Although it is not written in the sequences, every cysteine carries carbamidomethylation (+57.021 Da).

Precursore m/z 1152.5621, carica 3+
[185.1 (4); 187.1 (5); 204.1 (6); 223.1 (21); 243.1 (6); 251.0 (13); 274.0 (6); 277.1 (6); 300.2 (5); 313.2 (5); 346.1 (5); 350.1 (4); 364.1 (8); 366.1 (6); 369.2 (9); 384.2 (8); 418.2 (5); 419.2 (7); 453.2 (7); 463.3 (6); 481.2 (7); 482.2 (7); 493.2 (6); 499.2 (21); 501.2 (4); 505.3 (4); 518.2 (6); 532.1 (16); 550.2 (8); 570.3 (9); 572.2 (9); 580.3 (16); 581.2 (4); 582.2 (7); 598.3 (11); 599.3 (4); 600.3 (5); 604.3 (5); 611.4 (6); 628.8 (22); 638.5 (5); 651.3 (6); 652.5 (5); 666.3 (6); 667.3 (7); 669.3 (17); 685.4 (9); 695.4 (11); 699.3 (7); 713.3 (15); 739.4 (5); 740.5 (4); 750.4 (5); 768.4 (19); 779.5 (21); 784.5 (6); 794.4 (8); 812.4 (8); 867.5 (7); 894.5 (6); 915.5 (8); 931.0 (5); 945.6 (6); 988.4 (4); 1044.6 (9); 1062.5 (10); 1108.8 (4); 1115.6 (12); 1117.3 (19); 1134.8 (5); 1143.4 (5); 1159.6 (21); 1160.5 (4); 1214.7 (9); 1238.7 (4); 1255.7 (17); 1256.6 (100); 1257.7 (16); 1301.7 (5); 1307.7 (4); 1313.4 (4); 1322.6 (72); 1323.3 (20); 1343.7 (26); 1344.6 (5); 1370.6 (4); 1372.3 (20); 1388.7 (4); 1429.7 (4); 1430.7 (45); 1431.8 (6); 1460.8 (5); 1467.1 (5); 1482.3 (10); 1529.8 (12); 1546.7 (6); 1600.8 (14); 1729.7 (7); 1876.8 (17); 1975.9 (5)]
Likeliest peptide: SYIEGYVPSQADVAVFEAVSSPPPADLCHALR[+10.0083] (prob. 99%)
Calculated monoisotopic mass: 3454.6743 Da
Precursor mass error: -2.8 ppm
Matched intensity: 61%
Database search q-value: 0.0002
From protein: Elongation factor 1-beta (EEF1B2, P24534)
Protein positions: 23-54
Taxon: Homo sapiens
Neutral mass: 3454.664 Da
Order not fixed by the main ion series: S1-Y2, P8-A11, D12-A14, P24-A25, C28-H29, A30-L31
Fragment ions:
185.1,y1
223.1,a2
251.0,b2
346.1,b3-H2O
364.1,b3
369.2,y3
493.2,b4
532.1,y9²⁺ or b5-H2O
550.2,b5
580.3,y10²⁺
598.3,b11²⁺
628.8,y11²⁺
666.3,y5
685.4,a6
695.4,b6-H2O
713.3,b6
779.5,y6
794.4,b7-H2O
812.4,b7
894.5,y7
915.5,y26³⁺
1044.6,y9-H2O
1062.5,y9
1159.6,y10
1160.5,y10 13C
1238.7,y11-H2O
1256.6,y11
1257.7,y11 13C
1322.6,y25²⁺
1343.7,y12
1344.6,y12 13C
1372.3,y26²⁺
1430.7,y13
1431.8,y13 13C
1482.3,y28²⁺
1529.8,y14
1546.7,y29²⁺
1600.8,y15
1729.7,y16
1876.8,y17
1975.9,y18

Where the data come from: The sample analysed here came from Homo sapiens. Digestion of the proteins employed trypsin. The spectra come from Orbitrap Ascend, and fragmentation was by HCD. MS2 resolution: low (0.5 m/z tolerance).